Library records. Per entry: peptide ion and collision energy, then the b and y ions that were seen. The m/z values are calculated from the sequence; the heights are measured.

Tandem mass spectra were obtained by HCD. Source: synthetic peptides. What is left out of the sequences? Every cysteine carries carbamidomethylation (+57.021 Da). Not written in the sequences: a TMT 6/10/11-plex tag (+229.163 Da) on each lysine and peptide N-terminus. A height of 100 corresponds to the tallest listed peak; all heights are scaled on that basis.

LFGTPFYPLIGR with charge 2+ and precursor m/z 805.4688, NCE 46
> 175.119   66 (y1)
> 232.140   27 (y2)
> 343.254   100 (b1)
> 345.224   16 (y3)
> 458.309   5 (y4)
> 490.323   42 (b2)
> 547.344   55 (b3)
> 555.361   48 (y5)
> 634.345   1 (y11(2+))
> 648.392   98 (b4)
> 718.425   15 (y6)
> 745.445   2 (b5)
> 865.493   11 (y7)
> 892.513   42 (b6)
> 962.546   26 (y8)
> 1055.576   10 (b7)
> 1063.594   2 (y9)
> 1120.615   8 (y10)
> 1267.683   8 (y11)

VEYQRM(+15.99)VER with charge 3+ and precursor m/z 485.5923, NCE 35
> 175.119   100 (y1)
> 304.162   14 (y2)
> 329.239   24 (b1)
> 403.230   17 (y3)
> 453.256   26 (b5(2+))
> 458.281   52 (b2)
> 499.248   5 (y7(2+))
> 526.773   2 (b6(2+))
> 550.265   2 (y4)
> 621.345   12 (b3)
> 640.829   5 (b8(2+))
> 749.403   2 (b4)

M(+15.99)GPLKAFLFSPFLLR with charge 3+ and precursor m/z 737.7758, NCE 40
> 175.119   100 (y1)
> 288.203   13 (y2)
> 377.206   7 (b1)
> 401.287   7 (y3)
> 434.227   6 (b2)
> 501.315   9 (b5(2+))
> 536.833   13 (b6(2+))
> 548.355   5 (y4)
> 610.367   21 (b7(2+))
> 645.408   31 (y5)
> 666.909   17 (b8(2+))
> 732.440   31 (y6)
> 740.444   11 (b9(2+))
> 783.960   12 (b10(2+))
> 784.482   27 (y11(2+))
> 841.024   5 (y12(2+))
> 879.509   46 (y7)
> 889.550   38 (y13(2+))
> 918.061   62 (y14(2+))
> 992.593   36 (y8)
> 1001.622   6 (b5)
> 1139.661   44 (y9)
> 1210.698   60 (y10)
> 1681.040   8 (y12)
> 1835.115   14 (y14)

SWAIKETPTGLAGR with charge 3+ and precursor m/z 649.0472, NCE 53
> 175.119   65 (y1)
> 232.140   15 (y2)
> 303.178   14 (y3)
> 317.202   100 (b1)
> 416.262   6 (y4)
> 473.283   18 (y5)
> 503.282   63 (b2)
> 522.834   12 (b5(2+))
> 574.319   74 (b3)
> 587.355   10 (b6(2+))
> 637.879   4 (b7(2+))
> 671.383   19 (y7)
> 686.411   2 (y11(2+))
> 687.403   19 (b4)
> 772.431   6 (y8)
> 857.501   3 (b12(2+))
> 901.474   4 (y9)

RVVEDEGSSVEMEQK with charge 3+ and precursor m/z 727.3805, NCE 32
> 317.192   4 (y3(2+))
> 357.229   5 (b4(2+))
> 376.276   42 (y1)
> 382.712   3 (y4(2+))
> 414.742   51 (b5(2+))
> 479.264   10 (b6(2+))
> 504.334   47 (y2)
> 507.775   7 (b7(2+))
> 551.291   18 (b8(2+))
> 594.807   53 (b9(2+))
> 633.377   50 (y3)
> 644.341   36 (b10(2+))
> 708.862   100 (b11(2+))
> 764.417   50 (y4)
> 774.382   14 (b12(2+))
> 828.478   11 (b5)
> 838.904   26 (b13(2+))
> 893.460   48 (y5)
> 902.933   7 (b14(2+))
> 957.520   5 (b6)
> 992.528   11 (y6)
> 1014.542   8 (b7)
> 1079.560   4 (y7)
> 1166.592   4 (y8)
> 1188.606   11 (b9)
> 1223.614   8 (y9)
> 1287.674   7 (b10)
> 1352.656   7 (y10)
> 1416.717   11 (b11)